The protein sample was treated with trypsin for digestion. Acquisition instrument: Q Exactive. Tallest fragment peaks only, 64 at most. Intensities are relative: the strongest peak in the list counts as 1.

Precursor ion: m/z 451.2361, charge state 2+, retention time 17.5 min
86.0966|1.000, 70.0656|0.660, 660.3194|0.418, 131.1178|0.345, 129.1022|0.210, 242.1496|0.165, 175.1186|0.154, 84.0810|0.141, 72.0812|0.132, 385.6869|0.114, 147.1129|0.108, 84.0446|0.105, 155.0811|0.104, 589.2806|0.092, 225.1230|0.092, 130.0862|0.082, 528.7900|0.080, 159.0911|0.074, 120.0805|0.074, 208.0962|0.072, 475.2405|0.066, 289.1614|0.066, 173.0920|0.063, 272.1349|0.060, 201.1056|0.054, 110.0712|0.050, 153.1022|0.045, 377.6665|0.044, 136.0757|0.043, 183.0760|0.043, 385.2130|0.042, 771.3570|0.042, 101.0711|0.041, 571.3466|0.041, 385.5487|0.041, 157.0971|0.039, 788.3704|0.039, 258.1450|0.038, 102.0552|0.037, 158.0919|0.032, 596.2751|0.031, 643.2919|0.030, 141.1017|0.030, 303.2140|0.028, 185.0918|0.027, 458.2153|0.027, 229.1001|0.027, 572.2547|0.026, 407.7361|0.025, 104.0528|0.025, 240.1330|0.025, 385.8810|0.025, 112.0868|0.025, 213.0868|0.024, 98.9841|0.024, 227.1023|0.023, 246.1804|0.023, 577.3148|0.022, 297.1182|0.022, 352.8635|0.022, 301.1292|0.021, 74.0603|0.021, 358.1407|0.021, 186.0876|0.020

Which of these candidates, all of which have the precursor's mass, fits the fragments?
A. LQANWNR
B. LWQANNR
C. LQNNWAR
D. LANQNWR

It's A: LQANWNR. Count the b and y ions that match: 6 for A, 3 for B, 4 for C and 3 for D.

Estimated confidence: 99%
Ion assignments: 86.10 = imm. L/I; 660.32 = y5; 242.15 = b2; 175.12 = y1; 84.04 = imm. Q-17; 589.28 = y4; 225.12 = b2-17; 159.09 = imm. W; 475.24 = y3; 289.16 = y2; 272.13 = y2-17; 771.36 = y6-17; 101.07 = imm. Q; 158.09 = y1-17; 643.29 = y5-17; 458.22 = y3-17; 572.25 = y4-17; 112.09 = imm. R-17; 301.13 = internal-NW; 186.09 = internal-AN